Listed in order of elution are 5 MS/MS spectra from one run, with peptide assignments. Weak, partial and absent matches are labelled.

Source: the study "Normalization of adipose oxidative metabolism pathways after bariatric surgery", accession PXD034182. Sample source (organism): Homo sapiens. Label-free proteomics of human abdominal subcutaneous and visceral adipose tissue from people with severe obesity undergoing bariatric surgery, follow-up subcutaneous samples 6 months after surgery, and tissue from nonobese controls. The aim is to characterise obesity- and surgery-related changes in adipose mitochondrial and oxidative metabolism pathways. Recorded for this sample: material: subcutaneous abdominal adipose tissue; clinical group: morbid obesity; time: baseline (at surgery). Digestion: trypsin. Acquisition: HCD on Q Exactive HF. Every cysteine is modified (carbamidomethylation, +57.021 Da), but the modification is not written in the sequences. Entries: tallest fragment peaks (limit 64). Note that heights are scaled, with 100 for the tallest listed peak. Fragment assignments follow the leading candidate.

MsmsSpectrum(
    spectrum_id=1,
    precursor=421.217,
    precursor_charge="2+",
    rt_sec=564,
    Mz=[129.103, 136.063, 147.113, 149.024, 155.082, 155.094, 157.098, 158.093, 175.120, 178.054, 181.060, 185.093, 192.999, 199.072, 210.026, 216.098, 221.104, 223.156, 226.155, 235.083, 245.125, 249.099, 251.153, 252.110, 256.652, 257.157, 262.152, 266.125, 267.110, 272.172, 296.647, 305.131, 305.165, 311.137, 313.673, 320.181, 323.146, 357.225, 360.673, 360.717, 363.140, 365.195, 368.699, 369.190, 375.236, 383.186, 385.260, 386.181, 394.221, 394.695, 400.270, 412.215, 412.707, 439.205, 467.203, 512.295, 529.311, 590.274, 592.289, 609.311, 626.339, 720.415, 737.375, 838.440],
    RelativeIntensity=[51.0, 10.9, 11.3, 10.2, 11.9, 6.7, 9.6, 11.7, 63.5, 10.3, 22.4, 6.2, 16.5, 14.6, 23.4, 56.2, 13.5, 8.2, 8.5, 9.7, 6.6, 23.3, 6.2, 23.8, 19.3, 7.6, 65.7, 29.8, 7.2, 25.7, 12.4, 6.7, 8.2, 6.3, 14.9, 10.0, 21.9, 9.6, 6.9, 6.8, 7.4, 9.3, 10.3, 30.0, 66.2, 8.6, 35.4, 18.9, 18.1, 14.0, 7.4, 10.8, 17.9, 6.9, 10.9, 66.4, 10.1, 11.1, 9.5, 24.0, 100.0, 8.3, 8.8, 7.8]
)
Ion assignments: [(175.120, "y1"), (262.152, "y2"), (375.236, "y3"), (512.295, "y4"), (256.652, "y4++"), (626.339, "y5"), (313.673, "y5++"), (216.098, "b2"), (467.203, "b4"), (158.093, "y1-NH3"), (245.125, "y2-NH3"), (357.225, "y3-H2O"), (609.311, "y5-NH3"), (737.375, "y6-NH3"), (368.699, "y6-H2O++"), (369.190, "y6-NH3++"), (199.072, "b2-NH3"), (439.205, "a4"), (412.215, "parent-H2O++"), (412.707, "parent-NH3++"), (223.156, "internal HI-CO"), (251.153, "internal HI"), (252.110, "internal NH"), (365.195, "internal NHI")]
Ranked matches:
1. SQNHISR, probability 0.99
From protein: Prolargin (PRELP, P51888)
Measured neutral mass: 840.419 Da

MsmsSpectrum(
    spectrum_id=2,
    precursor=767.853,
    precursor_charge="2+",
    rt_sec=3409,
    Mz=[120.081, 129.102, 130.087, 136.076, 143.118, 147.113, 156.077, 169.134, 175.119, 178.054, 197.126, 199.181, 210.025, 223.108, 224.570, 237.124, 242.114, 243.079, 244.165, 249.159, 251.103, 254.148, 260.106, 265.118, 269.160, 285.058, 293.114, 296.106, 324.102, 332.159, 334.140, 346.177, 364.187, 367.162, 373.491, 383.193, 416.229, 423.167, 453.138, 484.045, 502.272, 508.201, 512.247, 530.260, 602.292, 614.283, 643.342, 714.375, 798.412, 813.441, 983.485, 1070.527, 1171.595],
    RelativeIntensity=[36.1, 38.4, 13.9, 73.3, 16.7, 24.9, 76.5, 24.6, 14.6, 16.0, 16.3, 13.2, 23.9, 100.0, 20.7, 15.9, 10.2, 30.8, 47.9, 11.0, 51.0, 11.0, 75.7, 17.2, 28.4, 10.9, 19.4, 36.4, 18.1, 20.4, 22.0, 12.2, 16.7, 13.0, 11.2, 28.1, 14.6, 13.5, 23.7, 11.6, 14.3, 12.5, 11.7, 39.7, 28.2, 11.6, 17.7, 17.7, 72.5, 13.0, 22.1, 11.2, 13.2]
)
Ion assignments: [(156.077, "y1"), (269.160, "y2"), (416.229, "y3"), (602.292, "y5"), (798.412, "y7"), (983.485, "y9"), (260.106, "b2"), (423.167, "b3"), (254.148, "internal PVG"), (334.140, "internal GEF"), (383.193, "internal PVGE"), (530.260, "internal PVGEF"), (643.342, "internal PVGEFI"), (120.081, "F immonium"), (136.076, "Y immonium")]
Ranked matches:
1. VCYEGQPVGEFIH, probability 0.99
From protein: Glycerol-3-phosphate dehydrogenase [NAD(+)], cytoplasmic (GPD1, P21695)
Measured neutral mass: 1533.691 Da

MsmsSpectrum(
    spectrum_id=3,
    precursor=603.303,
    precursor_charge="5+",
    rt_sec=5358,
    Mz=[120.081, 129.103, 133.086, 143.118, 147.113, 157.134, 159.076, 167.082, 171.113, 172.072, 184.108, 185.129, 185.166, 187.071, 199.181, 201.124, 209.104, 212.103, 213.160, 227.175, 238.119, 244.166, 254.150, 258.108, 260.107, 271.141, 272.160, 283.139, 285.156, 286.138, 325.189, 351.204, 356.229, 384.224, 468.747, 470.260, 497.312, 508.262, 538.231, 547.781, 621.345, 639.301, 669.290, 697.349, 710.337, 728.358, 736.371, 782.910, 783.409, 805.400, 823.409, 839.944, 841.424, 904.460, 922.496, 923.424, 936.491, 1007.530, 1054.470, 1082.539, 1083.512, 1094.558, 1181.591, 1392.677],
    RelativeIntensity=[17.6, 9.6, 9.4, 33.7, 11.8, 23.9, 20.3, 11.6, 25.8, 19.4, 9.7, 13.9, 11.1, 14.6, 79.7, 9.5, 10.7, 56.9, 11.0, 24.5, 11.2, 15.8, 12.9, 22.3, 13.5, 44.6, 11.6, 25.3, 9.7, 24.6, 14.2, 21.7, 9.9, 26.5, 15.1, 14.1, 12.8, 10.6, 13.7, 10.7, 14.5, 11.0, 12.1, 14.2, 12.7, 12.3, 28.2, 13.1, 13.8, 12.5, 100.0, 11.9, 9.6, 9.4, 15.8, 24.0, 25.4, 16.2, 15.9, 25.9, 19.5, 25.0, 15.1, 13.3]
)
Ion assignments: [(147.113, "y1"), (508.262, "y4"), (621.345, "y5"), (736.371, "y6"), (823.409, "y7"), (936.491, "y8"), (468.747, "y8++"), (1007.530, "y9"), (1094.558, "y10"), (547.781, "y10++"), (171.113, "b2"), (286.138, "b3"), (470.260, "b5"), (1392.677, "b14"), (129.103, "y1-H2O"), (283.139, "y2-NH3"), (805.400, "y7-H2O"), (143.118, "a2"), (254.150, "internal ALS-H2O"), (258.108, "internal ADA"), (272.160, "internal ALS"), (285.156, "internal NAV")]
Ranked matches:
1. VADALTNAVAHVDDMPNALSALSDLHAH[Oxidation]K, probability 0.20
2. VADALTNAVAHVDDMPNALSALSDLH[Oxidation]AHK, probability 0.20
3. other, probability 0.60
The site of the modification is ambiguous.
Measured neutral mass: 3011.479 Da

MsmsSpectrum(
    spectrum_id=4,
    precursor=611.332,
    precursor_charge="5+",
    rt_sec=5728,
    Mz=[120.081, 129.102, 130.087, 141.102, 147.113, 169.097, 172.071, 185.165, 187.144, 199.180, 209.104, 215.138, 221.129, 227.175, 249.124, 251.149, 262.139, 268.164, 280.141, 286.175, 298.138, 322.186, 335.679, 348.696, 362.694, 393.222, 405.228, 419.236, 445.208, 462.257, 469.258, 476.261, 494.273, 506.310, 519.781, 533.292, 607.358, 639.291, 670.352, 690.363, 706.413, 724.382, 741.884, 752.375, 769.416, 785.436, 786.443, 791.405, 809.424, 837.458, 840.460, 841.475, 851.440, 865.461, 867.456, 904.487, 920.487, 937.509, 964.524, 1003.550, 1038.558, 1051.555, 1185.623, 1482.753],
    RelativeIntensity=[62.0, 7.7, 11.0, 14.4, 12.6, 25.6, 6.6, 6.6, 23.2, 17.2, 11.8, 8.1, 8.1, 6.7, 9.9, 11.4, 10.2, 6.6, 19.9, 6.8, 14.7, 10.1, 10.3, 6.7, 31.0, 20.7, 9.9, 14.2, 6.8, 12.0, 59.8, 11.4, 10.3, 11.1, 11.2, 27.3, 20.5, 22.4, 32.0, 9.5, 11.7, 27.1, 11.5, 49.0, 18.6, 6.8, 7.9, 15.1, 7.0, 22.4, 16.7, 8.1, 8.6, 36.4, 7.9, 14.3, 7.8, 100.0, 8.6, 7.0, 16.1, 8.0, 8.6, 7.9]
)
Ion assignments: [(147.113, "y1"), (262.139, "y2"), (462.257, "y4"), (533.292, "y5"), (670.352, "y6"), (335.679, "y6++"), (769.416, "y7"), (840.460, "y8"), (937.509, "y9"), (469.258, "y9++"), (1038.558, "y10"), (519.781, "y10++"), (1185.623, "y11"), (1482.753, "y14"), (741.884, "y14++"), (904.487, "y25+++"), (639.291, "b5"), (752.375, "b6"), (865.461, "b7"), (964.524, "b8"), (129.102, "y1-H2O"), (130.087, "y1-NH3"), (920.487, "y9-NH3"), (227.175, "a2"), (724.382, "a6"), (837.458, "a7"), (141.102, "internal PA-CO"), (169.097, "internal PA"), (187.144, "internal TL-CO"), (209.104, "internal AH"), (215.138, "internal TL"), (221.129, "internal FT-CO"), (249.124, "internal FT"), (251.149, "internal HL"), (268.164, "internal PAV"), (280.141, "internal AAH"), (286.175, "internal TLA"), (298.138, "internal PAE"), (322.186, "internal AHL"), (393.222, "internal LAAH"), (445.208, "internal PAEF"), (476.261, "internal PAVHA"), (120.081, "F immonium")]
Ranked matches:
1. [Formyl]-LLSHCLLVTLAAHLPAEFTPAVHASLDK, probability 0.50
2. LLS[Formyl]HCLLVTLAAHLPAEFTPAVHASLDK, probability 0.35
3. other, probability 0.15
The site of the modification is ambiguous.
From protein: Hemoglobin subunit alpha (HBA1, P69905)
Measured neutral mass: 3051.624 Da

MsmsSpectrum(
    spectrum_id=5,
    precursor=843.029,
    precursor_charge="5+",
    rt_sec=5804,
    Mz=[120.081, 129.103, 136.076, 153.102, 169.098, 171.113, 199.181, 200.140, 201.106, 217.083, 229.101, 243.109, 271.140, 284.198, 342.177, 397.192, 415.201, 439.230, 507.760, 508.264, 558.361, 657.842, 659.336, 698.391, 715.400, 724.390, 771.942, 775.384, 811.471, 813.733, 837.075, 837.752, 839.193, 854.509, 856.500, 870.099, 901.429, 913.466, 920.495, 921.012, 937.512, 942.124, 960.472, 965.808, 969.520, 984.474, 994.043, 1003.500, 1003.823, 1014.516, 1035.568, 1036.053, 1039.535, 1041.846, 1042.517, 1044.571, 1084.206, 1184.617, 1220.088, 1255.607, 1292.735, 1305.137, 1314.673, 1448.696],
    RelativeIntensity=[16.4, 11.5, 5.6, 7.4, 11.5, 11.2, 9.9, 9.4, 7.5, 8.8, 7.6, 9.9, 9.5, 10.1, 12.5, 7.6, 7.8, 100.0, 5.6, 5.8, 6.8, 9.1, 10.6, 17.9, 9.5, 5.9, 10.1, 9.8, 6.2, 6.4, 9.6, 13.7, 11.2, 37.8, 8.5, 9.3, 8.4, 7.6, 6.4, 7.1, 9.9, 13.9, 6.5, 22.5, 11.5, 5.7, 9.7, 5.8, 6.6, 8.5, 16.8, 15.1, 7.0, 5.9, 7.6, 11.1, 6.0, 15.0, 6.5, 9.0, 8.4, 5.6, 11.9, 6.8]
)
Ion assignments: [(558.361, "y5"), (854.509, "y8"), (1314.673, "y12"), (657.842, "y12++"), (837.075, "y22+++"), (870.099, "y23+++"), (942.124, "y25+++"), (965.808, "y26+++"), (1003.500, "y27+++"), (1084.206, "y30+++"), (171.113, "b2"), (284.198, "b3"), (698.391, "b7"), (811.471, "b8"), (129.103, "y1-H2O"), (153.102, "b2-H2O"), (243.109, "internal GAN"), (415.201, "internal PMSV"), (120.081, "F immonium")]
Ranked matches:
1. LGIPMSVLM[Oxidation]GANIASEVADEKFCETTIGCKDPAQGQLLK as its M+3 isotope, probability 0.80
2. LGIPMSVLM[Oxidation]GAN[Deamidated]IASEVADEKFCETTIGCKDPAQGQLLK as its M+2 isotope, probability 0.05
Deamidation and a 13C precursor both add about 1 Da.
From protein: Glycerol-3-phosphate dehydrogenase [NAD(+)], cytoplasmic (GPD1, P21695)
Measured neutral mass: 4210.109 Da (M+3 peak)